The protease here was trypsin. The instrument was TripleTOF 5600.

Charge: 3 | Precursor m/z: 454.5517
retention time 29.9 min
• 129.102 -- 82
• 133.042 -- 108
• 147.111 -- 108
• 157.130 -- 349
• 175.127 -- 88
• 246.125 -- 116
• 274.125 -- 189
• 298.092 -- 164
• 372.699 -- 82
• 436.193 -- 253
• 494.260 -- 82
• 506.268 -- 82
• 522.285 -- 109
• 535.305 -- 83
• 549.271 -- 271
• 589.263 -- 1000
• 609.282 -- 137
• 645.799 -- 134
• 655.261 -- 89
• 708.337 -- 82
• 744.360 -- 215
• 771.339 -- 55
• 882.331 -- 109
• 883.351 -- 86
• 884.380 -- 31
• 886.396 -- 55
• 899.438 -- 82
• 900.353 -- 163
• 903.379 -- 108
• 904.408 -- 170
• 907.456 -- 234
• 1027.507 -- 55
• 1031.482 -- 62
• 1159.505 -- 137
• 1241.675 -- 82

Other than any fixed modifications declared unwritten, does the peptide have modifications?
Yes: carbamidomethylation on C3 and carbamidomethylation on C5.

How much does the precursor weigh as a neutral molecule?
1360.633 Da; that is (m/z − 1.00728) times 3.

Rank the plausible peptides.
ALC(+57.02)LC(+57.02)HTVEMK [99%]

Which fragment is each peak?
y1-H2O+ = 129.102, Imm-C(cam) = 133.042, y1+ = 147.111, a2+ = 157.130, y4+ = 506.268, y9++ = 589.263, y10++ = 645.799, y6+ = 744.360, y7-H2O+ = 886.396, y7+ = 904.408, y9-H2O+ = 1159.505

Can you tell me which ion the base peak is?
That's y9++ at m/z 589.263, in other words the last 9 residues (CLCHTVEMK), charge 2+.

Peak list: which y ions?
y1, y4, y6, y7, y9 and y10.